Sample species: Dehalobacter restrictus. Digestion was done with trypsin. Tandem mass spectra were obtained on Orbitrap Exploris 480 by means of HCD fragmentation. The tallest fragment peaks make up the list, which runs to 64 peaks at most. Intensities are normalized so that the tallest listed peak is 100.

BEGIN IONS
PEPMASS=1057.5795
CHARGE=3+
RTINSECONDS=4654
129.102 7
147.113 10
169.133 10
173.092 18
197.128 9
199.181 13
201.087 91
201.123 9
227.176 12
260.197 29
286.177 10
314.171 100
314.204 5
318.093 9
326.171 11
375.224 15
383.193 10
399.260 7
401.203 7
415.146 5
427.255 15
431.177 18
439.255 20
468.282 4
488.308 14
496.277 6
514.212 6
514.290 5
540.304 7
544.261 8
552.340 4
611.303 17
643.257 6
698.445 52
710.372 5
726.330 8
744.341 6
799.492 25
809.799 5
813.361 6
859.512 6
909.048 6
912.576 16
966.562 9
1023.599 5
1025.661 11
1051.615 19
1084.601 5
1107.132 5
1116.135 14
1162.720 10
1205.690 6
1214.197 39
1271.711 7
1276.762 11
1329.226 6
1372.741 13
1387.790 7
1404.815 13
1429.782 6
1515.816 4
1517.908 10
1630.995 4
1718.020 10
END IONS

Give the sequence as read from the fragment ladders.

With m/z 1057.5795 and charge 3+, the precursor has a neutral mass of 3169.717 Da.

We read the y series from the C-terminus, starting from water plus a proton (19.018):
y1 147.113: +128.095 = K
y2 260.197: +113.084 = L/I
y3 375.224: +115.027 = D
y4 488.308: +113.084 = L/I
y6 698.445: +210.137 = perhaps L/I + P (order unknown)
y7 799.492: +101.047 = T
y8 912.576: +113.084 = L/I
y9 1025.661: +113.085 = L/I
y10 1162.720: +137.059 = H
y11 1276.762: +114.042 = N
y12 1404.815: +128.053 = Q
y13 1517.908: +113.093 = L/I
y14 1630.995: +113.087 = L/I
y15 1718.020: +87.025 = S
Last y ion to MH+: 1452.70 = a stretch that the mass alone does not identify

For the b series, read from the N-terminus and start from a proton (1.007):
b2 201.087: +200.080 = perhaps A + E (order unknown)
b3 314.171: +113.084 = L/I
b4 427.255: +113.084 = L/I
b5 514.290: +87.035 = S
b7 744.341: +230.051 = maybe D + D

b 744.341 plus y 1718.020 differs from the neutral mass plus two protons by 709.37 = a stretch that the mass alone does not identify

The steps fix [200.080]LLS[230.051][709.37]SLLQNHLLT[210.137]LDLK, where a mass stands for residues that they leave open. Mass does not tell L from I, so L stands for either.

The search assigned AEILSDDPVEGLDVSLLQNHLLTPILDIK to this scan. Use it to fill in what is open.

200.080 Da is AE, whose residues add up to 200.080.
230.051 Da is DD, whose residues add up to 230.054.
709.37 Da is PVEGLDV, whose residues add up to 709.365.
210.137 Da is PI, whose residues add up to 210.137.
Peptide mass: 3169.712 Da (calculated).

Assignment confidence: 0.99
Fragment annotation: 147.11 (y1), 260.20 (y2), 375.22 (y3), 488.31 (y4), 698.45 (y6), 799.49 (y7), 912.58 (y8), 1025.66 (y9), 1162.72 (y10), 1276.76 (y11), 1404.82 (y12), 1517.91 (y13), 1631.00 (y14), 1718.02 (y15), 859.51 (y15 2+), 909.05 (y16 2+), 966.56 (y17 2+), 1051.62 (y19 2+), 1116.14 (y20 2+), 1214.20 (y22 2+), 1271.71 (y23 2+), 1329.23 (y24 2+), 1372.74 (y25 2+), 201.09 (b2), 314.17 (b3), 427.26 (b4), 514.29 (b5), 744.34 (b7), 129.10 (y1-H2O), 1387.79 (y12-NH3), 1107.13 (y20-H2O 2+), 1205.69 (y22-NH3 2+), 496.28 (b5-H2O), 611.30 (b6-H2O), 726.33 (b7-H2O), 173.09 (a2), 286.18 (a3), 399.26 (a4), 169.13 (int PV-CO), 197.13 (int PV), 199.18 (int IL-CO), 201.12 (int LS), 227.18 (int IL), 318.09 (int SDD), 326.17 (int PVE), 383.19 (int PVEG), 415.15 (int SDDP), 431.18 (int LSDD), 439.26 (int PILD), 552.34 (int PILDI)